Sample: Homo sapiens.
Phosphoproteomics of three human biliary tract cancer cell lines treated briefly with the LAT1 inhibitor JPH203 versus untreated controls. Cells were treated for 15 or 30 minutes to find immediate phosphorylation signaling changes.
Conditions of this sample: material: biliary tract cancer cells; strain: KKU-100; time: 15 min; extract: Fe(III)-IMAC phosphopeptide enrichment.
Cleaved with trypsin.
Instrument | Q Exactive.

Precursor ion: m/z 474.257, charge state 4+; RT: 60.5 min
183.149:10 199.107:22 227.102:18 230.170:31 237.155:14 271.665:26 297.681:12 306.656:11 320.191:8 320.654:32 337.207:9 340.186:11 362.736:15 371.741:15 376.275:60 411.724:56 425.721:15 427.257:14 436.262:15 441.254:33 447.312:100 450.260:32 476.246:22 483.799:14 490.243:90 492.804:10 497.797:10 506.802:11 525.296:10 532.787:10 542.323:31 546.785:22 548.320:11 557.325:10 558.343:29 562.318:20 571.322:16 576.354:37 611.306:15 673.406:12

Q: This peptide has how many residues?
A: Residues: 12.

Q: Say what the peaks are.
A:
376.275	y1 +K(+229.16)
447.312	y2 +A
576.354	y3 +E
673.406	y4 +P
337.207	y4++
237.155	b2++ +(+229.16)-SR
320.654	b3++ +S(+79.97)
425.721	b5++ +PL
490.243	b6++ +E
546.785	b7++ +L
611.306	b8++ +E
558.343	y3-H2O
542.323	b3-H3PO4
271.665	b3-H3PO4++
320.191	b4-H3PO4++
441.254	b6-H3PO4++
497.797	b7-H3PO4++
562.318	b8-H3PO4++
199.107	EP-CO internal
227.102	EP internal
340.186	PLE internal
230.170	cleaved tag

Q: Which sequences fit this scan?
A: (+229.16)-SRS(+79.97)PLELEPEAK(+229.16) (fairly confident, 90%); or (+229.16)-S(+79.97)RSPLELEPEAK(+229.16) (doubtful, 10%)

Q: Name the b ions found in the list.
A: b2, b3, b5, b6, b7 and b8.

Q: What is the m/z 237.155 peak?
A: Peak at m/z 237.155, assigned b2++: the first 2 residues (SR), charge 2+.